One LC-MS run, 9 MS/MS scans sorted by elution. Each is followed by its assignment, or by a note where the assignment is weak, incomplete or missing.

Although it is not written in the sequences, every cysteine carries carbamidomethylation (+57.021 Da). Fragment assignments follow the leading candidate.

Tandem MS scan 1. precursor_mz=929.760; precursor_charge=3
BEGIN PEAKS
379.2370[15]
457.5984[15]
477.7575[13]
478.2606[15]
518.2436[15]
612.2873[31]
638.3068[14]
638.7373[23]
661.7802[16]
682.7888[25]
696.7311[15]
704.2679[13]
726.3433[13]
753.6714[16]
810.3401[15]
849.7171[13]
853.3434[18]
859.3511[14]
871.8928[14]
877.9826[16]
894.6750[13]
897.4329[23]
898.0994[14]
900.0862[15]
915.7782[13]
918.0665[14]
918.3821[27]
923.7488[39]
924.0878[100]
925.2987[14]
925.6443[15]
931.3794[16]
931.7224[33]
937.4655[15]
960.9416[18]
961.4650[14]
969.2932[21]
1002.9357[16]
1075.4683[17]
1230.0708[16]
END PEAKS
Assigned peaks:
477.7575 y8 2+
478.2606 y8 2+ isotope
853.3434 b16 2+
923.7488 precursor-H2O 3+
924.0878 precursor-NH3 3+
960.9416 y17 2+
Potential peptides:
1. EEASLLSHS(+79.97)PGTSNQSQPCSPKPIR (0.20)
2. EEASLLSHSPGTSNQSQPCS(+79.97)PKPIR (0.20)
3. EEASLLSHSPGTSNQS(+79.97)QPCSPKPIR (0.05)
4. another sequence or form (0.55)
Localization is not certain.
Observed mass: 2786.258 Da

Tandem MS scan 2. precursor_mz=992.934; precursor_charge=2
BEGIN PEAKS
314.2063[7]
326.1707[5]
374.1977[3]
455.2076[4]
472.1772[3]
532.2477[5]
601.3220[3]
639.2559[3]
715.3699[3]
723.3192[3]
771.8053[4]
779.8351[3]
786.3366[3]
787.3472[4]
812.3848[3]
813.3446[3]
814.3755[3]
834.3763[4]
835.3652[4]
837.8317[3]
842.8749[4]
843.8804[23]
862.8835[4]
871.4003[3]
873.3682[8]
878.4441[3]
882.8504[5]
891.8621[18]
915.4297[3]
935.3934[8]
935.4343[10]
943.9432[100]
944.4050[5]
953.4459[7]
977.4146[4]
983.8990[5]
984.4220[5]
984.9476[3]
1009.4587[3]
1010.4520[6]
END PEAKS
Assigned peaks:
314.2063 b3
374.1977 y4-H3PO4
472.1772 y4
601.3220 y6-H3PO4
715.3699 y7-H3PO4
771.8053 y13 2+
787.3472 y14-H3PO4 2+
813.3446 y7
843.8804 y15-H3PO4 2+
878.4441 y8-H3PO4
943.9432 precursor-H3PO4 2+
984.4220 precursor-NH3 2+
1009.4587 b9
Potential peptides:
1. SLLEGQEDHYNNLS(+79.97)ASK (0.45)
2. SLLEGQEDHYNNLSAS(+79.97)K (0.45)
Localization is not certain.
Organism: Homo sapiens
Observed mass: 1983.853 Da

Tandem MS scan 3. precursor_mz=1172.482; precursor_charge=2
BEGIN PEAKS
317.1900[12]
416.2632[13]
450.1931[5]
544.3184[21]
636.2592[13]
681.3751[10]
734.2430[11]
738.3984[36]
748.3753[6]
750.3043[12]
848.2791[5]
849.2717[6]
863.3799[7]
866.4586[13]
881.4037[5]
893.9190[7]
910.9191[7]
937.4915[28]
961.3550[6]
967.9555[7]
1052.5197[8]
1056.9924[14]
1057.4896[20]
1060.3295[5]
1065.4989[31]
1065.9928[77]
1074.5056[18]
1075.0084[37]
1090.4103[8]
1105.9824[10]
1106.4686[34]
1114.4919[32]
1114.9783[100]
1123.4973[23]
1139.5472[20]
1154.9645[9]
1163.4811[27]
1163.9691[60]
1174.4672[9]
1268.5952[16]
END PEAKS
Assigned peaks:
317.1900 y3
416.2632 y4
544.3184 y5
681.3751 y6
738.3984 y7
748.3753 y14 2+
866.4586 y8
937.4915 y9
1052.5197 y10
1123.4973 precursor-H3PO4 2+
1139.5472 y11
1163.4811 precursor-H2O 2+
1163.9691 precursor-NH3 2+
1268.5952 y12
Potential peptides:
1. QSLS(+79.97)S(+79.97)ADNLESDAQGHQVAAR (0.40)
2. QS(+79.97)LSS(+79.97)ADNLESDAQGHQVAAR (0.30)
3. QS(+79.97)LS(+79.97)SADNLESDAQGHQVAAR (0.30)
Localization is not certain.
Organism: Homo sapiens
Observed mass: 2342.949 Da

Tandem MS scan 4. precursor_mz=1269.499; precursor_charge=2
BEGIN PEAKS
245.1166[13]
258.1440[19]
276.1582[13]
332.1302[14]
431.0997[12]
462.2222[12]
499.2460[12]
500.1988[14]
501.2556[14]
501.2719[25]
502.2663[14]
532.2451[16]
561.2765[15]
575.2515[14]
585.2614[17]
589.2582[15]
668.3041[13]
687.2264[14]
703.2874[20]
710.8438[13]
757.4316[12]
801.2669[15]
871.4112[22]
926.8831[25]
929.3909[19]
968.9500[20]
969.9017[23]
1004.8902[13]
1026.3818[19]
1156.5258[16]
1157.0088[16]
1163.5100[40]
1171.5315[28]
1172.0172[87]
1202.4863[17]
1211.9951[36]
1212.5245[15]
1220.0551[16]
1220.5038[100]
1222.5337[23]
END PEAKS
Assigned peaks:
258.1440 y2-H2O
276.1582 y2
332.1302 b3-H3PO4
462.2222 y4
500.1988 int PGDET
589.2582 b6-H3PO4
687.2264 b6
703.2874 y7-H3PO4
801.2669 y7
969.9017 y18 2+
1026.3818 y9
1220.5038 precursor-H3PO4 2+
Potential peptides:
1. S(+79.97)FDLGSPKPGDETTPQGDS(+79.97)ADEK (0.80)
2. another sequence or form (0.20)
Observed mass: 2536.983 Da

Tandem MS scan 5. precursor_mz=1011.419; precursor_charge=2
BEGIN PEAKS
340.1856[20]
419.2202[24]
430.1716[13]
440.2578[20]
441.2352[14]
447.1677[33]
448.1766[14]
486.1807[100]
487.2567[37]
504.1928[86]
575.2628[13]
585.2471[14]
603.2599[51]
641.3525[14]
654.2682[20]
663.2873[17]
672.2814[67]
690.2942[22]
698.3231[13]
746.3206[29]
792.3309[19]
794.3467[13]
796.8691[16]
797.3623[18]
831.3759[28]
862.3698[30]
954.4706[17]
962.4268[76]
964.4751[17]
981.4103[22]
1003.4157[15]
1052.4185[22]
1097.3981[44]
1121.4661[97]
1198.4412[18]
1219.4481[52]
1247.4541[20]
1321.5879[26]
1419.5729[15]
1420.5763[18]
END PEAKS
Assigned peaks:
419.2202 y4
447.1677 b4
486.1807 b5-H2O
504.1928 b5
575.2628 a6
585.2471 b6-H2O
603.2599 b6
663.2873 y6
672.2814 b7-H2O
690.2942 b7
792.3309 y7
962.4268 precursor-H3PO4 2+
1121.4661 y10-H3PO4
1219.4481 y10
1321.5879 y12-H3PO4
1419.5729 y12
1420.5763 y12 isotope
Potential peptides:
1. (+42.01)-STDTGVSLPS(+79.97)YEEDQGSK (0.90)
Organism: Homo sapiens
Observed mass: 2020.823 Da
Order not fixed by the main ion series: S1-T4, P9-Y11, E13-D14, Q15-K18

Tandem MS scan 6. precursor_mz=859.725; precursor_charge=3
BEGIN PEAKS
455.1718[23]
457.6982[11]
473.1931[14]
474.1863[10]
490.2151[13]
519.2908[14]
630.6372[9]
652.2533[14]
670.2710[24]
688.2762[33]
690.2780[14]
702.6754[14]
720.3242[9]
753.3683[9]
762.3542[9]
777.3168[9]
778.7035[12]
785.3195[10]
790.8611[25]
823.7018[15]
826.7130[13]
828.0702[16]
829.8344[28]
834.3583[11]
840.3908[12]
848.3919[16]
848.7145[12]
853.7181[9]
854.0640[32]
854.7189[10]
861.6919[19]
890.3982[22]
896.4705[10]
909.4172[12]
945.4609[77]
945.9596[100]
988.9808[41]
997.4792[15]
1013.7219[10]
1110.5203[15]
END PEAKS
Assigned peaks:
455.1718 b4-H2O
473.1931 b4
519.2908 y9 2+
670.2710 b6-H2O
688.2762 b6
785.3195 b7
790.8611 y14 2+
840.3908 y15 2+
853.7181 precursor-H2O 3+
854.0640 precursor-NH3 3+
896.4705 y17-H3PO4 2+
945.4609 y17 2+
945.9596 y17 2+ isotope
988.9808 y18 2+
997.4792 b9
1110.5203 y20 2+
Potential peptides:
1. EDLDQSPLVSSSDS(+79.97)PPRPQPAFK (0.65)
2. EDLDQSPLVSSS(+79.97)DSPPRPQPAFK (0.10)
3. EDLDQSPLVSS(+79.97)SDSPPRPQPAFK (0.05)
4. EDLDQSPLVS(+79.97)SSDSPPRPQPAFK (0.05)
Localization is not certain.
Organism: Homo sapiens
Observed mass: 2576.153 Da

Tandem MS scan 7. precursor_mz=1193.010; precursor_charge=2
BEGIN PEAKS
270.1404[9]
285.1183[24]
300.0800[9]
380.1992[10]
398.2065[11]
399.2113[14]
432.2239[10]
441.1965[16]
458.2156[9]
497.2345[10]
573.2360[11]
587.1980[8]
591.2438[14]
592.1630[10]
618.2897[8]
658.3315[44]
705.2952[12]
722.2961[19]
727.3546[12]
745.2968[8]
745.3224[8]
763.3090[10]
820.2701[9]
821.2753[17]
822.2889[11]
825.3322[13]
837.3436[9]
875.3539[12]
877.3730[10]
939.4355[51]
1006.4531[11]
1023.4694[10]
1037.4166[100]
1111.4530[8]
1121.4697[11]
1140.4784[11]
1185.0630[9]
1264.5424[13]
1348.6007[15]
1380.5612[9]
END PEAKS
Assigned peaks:
285.1183 b3-H2O
398.2065 b4-H2O
441.1965 int PDEV
592.1630 int PDS(+79.97)PD
658.3315 y6
705.2952 b7
727.3546 y7-H3PO4
745.2968 b8-NH3
825.3322 y7
875.3539 b9-H2O
939.4355 y9-H3PO4
1006.4531 b10
1037.4166 y9
1121.4697 b11
1264.5424 y11
1348.6007 b13
Potential peptides:
1. NSTLSDSGMIDNLPDS(+79.97)PDEVAK (0.90)
Organism: Homo sapiens
Observed mass: 2384.005 Da
Order not fixed by the main ion series: N1-S7, G8-I10, N12-L13, P14-D15, P17-K22

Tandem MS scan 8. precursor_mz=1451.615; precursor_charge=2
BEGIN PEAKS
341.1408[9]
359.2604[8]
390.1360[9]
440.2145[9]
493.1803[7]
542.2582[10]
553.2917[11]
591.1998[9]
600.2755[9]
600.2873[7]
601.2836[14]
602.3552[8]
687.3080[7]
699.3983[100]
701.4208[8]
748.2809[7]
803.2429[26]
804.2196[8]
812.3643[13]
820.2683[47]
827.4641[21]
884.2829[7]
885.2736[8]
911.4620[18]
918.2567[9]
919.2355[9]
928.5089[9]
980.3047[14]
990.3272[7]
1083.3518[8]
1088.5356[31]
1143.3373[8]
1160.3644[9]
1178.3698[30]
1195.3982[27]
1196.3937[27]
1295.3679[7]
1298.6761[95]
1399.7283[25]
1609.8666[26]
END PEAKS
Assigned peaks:
359.2604 y3
440.2145 int PDQV
591.1998 b6-H3PO4
602.3552 y5
699.3983 y6
820.2683 b8-H3PO4
827.4641 y7
918.2567 b8
928.5089 y8
980.3047 b9-H3PO4
1088.5356 y9
1195.3982 b11-H3PO4
1196.3937 b11-H3PO4 isotope
1298.6761 y11
1399.7283 y12
1609.8666 y14
Potential peptides:
1. AS(+79.97)GDYDNDCTNPITPLCTQPDQVIK (0.98)
Organism: Homo sapiens
Observed mass: 2901.215 Da
Order not fixed by the main ion series: A1-D8, C9-N11, P12-I13, P15-L16, D21-Q22, V23-K25

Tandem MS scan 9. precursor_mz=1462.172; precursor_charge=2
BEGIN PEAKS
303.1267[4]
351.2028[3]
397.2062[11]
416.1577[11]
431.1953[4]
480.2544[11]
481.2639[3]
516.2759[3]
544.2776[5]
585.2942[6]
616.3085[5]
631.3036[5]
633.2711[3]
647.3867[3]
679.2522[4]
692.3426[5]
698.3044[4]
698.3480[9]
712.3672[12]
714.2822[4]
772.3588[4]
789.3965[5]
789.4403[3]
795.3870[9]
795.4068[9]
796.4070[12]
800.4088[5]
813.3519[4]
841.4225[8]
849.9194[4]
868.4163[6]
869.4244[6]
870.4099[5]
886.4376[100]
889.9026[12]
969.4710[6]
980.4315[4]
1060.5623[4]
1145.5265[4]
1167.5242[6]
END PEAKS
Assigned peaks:
397.2062 int PIAD
416.1577 b4-H2O
480.2544 y4
544.2776 int PIADF
692.3426 y6
698.3044 b7-NH3
772.3588 y7-NH3
789.3965 y7
813.3519 b8-NH3
868.4163 y8-H2O
869.4244 y8-NH3
886.4376 y8
889.9026 y16 2+
969.4710 y9-H3PO4
1145.5265 b11
Potential peptides:
1. NMTSPIADFPAPPPYSAVT(+79.97)PPPDAFSR (0.50)
2. NMTSPIADFPAPPPYS(+79.97)AVTPPPDAFSR (0.05)
3. another sequence or form (0.45)
Localization is not certain.
Observed mass: 2922.329 Da

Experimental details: The sample is from Homo sapiens. The enzyme used for digestion was trypsin. Measurements were performed with autoflex as the instrument.